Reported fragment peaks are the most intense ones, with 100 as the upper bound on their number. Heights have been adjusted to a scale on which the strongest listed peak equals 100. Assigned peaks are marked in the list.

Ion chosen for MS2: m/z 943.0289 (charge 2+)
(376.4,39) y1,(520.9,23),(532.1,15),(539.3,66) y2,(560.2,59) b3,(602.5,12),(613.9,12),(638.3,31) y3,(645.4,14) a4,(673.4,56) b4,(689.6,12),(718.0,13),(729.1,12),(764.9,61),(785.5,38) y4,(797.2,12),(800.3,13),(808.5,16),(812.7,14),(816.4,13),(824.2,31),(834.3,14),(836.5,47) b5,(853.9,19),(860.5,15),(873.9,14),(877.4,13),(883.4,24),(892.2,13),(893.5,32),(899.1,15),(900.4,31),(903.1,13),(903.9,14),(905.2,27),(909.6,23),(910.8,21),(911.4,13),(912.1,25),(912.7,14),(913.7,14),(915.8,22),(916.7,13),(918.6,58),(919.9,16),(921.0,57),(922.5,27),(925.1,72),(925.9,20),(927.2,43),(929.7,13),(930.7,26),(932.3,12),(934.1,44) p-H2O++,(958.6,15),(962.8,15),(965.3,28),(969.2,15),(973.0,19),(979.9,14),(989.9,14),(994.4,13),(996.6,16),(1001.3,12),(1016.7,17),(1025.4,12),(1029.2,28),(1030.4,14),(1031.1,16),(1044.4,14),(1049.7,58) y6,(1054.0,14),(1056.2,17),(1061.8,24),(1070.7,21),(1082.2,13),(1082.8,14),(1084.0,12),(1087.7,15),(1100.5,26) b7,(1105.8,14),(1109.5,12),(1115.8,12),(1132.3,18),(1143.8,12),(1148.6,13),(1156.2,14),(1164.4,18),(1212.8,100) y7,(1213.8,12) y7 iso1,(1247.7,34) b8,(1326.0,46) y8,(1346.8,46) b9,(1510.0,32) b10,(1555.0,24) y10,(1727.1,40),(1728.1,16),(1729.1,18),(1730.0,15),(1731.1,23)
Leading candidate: (+229.16)-TTQIYTYFVYK(+229.16)
Confidence in the match: 0.99
Could also be: n/a
Modified residues: a TMT 6/10/11-plex tag on the N-terminus and a TMT 6/10/11-plex tag on K11 | Formula: C86[13C]8H139N15[15N]2O23 | Monoisotopic mass: 1884.0439 Da | Intensity explained: 32% | Cleavages seen: 8 of 10 | Residues whose order the peaks leave open: T2-Q3, T6-Y7

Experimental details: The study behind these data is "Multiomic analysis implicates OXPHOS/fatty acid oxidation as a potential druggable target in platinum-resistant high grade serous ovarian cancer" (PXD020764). The sample analysed here came from Homo sapiens. Recorded for this sample: material: cells; health: high grade serous ovarian cancer; extract: acetyl-lysine peptide enrichment (acetylome); multiplexed conditions: cell line pairs (platinum-sensitive and resistant), carboplatin 8 h, 24 h or vehicle, plus bridge channel. The digestion used trypsin. Fragmentation was carried out by CID, with Orbitrap Fusion as the instrument. Fragment tolerance: 0.5 m/z.